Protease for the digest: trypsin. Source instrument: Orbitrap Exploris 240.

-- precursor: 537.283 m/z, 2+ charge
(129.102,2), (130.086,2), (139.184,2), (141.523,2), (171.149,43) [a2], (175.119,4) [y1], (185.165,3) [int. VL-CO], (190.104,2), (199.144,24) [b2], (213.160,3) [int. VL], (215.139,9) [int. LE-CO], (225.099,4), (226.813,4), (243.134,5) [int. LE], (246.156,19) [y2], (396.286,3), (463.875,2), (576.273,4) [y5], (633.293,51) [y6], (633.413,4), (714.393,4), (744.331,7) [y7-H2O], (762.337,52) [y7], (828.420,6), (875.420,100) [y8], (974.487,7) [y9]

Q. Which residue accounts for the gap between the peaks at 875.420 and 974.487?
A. Gap of 99.067 observed, consistent with residue mass 99.068 for valine (V).

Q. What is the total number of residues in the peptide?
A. Residues: 10.

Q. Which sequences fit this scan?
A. VVLEGNTDAR (confidence 0.99)